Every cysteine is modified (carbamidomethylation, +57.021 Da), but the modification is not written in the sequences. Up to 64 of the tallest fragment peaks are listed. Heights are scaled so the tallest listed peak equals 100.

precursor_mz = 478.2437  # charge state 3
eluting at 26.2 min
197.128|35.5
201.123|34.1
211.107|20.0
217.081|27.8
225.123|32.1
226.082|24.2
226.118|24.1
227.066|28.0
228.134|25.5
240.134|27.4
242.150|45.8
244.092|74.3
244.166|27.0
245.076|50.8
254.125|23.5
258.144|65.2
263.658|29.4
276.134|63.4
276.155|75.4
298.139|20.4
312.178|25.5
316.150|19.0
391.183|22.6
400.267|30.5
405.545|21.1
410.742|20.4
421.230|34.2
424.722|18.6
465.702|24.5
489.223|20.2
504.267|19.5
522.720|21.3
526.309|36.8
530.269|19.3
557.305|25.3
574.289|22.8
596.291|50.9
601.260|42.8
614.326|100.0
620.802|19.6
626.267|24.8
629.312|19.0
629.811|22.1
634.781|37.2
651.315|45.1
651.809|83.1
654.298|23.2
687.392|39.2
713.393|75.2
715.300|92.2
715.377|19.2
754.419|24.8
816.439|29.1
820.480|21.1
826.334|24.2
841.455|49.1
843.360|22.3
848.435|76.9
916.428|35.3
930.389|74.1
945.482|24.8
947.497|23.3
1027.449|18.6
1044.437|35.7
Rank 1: LQDEVSEKIDEK
Est. probability: 99%
Modifications: none
Elemental formula: C60H101N15O25
Precursor error: -0.0 ppm
Intensity explained: 27%
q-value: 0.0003
Source protein: LysM domain-containing protein (CTHT_0025200, G0S5W8)
Location: 88-99
Protein's organism: Chaetomium thermophilum
Observed mass: 1431.709 Da
Order not shown by the fragments: L1-Q2, D3-E4, S6-K8, E11-K12
Fragment annotation:
mz,ion
276.155,y2
391.183,y3
504.267,y4
848.435,y7
424.722,y7++
947.497,y8
596.291,y10++
242.150,b2
258.144,y2-H2O
530.269,y9-NH3++
651.315,y11-H2O++
651.809,y11-NH3++
225.123,b2-NH3
298.139,internal EVS-H2O
316.150,internal EVS

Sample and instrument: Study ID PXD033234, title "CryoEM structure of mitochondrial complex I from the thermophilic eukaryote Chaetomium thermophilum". Organism(s): Thermochaetoides thermophila. The sample: material: purified mitochondrial complex I. The peptides come from proteins digested with trypsin. Data were collected with HCD fragmentation on Orbitrap Fusion Lumos.